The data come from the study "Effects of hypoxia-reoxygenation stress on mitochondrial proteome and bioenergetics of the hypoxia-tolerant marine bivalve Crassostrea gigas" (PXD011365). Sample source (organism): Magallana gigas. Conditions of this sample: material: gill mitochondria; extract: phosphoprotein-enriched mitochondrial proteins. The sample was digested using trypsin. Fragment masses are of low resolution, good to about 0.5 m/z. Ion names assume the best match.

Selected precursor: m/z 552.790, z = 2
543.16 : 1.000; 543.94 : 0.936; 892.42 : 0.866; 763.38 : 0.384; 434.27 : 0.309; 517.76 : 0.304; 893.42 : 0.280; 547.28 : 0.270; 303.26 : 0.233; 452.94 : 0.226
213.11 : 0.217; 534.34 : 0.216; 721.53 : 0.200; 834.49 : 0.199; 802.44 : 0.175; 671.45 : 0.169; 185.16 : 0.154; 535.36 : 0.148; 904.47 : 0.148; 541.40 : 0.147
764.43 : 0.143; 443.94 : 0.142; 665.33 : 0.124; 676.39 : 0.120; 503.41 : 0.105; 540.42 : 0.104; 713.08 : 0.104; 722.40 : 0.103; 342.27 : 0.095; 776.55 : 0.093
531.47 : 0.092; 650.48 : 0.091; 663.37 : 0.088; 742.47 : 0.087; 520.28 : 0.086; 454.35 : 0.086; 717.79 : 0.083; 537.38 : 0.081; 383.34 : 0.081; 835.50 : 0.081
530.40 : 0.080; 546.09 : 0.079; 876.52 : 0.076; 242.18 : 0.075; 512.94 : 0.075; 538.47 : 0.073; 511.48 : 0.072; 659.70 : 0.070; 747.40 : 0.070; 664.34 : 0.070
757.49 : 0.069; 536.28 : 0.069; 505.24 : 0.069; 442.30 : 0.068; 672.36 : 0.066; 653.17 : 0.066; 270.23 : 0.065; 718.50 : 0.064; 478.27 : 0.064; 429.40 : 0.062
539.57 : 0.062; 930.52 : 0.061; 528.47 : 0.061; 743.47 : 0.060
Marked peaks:
y3+ +GAR: 303.26
y4+ +M: 434.27
y5+ +I: 547.28
y6+ +E: 676.39
y7+ +S: 763.38
y8+ +E: 892.42
y9++ +L: 503.41
b2+ +VL: 213.11
b3+ +E: 342.27
b4+ +S: 429.40
b6+ +EI: 671.45
b7+ +M: 802.44
b9+ +GA: 930.52
a2+: 185.16
b6+ isotope: 672.36
y7+ isotope: 764.43
y8+ isotope: 893.42
Possible sequences:
1. VLESEIMGAR (0.99)
Mods: none
Theoretical neutral mass: 1103.5645 Da
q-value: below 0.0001